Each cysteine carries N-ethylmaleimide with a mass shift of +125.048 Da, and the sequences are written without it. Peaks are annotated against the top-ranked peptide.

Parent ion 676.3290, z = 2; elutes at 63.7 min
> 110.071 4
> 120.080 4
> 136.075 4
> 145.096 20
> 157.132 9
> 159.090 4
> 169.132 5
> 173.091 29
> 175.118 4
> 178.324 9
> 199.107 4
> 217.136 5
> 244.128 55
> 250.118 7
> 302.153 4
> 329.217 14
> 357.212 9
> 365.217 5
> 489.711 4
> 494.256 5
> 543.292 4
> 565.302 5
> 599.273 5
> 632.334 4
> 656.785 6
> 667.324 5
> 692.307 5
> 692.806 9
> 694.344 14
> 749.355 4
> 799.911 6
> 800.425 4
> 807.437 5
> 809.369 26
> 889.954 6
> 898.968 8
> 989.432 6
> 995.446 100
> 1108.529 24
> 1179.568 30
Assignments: y3 (365.217), y4 (494.256), y5 (565.302), y6 (694.344), y7 (809.369), y8 (995.446), y9 (1108.529), y10 (1179.568), b2 (173.091), b3 (244.128), b4 (357.212), b5 (543.292), y8-NH3++ (489.711), a2 (145.096), a4 (329.217), precursor-H2O++ (667.324), Imm-F (120.080), Imm-W (159.090)
Best match: TAAIWDEAEFAK
Chance of being right: 99%
Calculated monoisotopic mass: 1350.6456 Da
Error: -1.6 ppm
Matched intensity: 74%
Order taken from the database: T1-A2, F10-K12

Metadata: Species listed for the study: Yarrowia lipolytica and Rhodotorula toruloides. The sample: strain: IFO0880; material: cells; method: label-free data-dependent acquisition, Orbitrap Fusion Lumos. The peptides come from proteins digested with trypsin. The fragmentation method was HCD.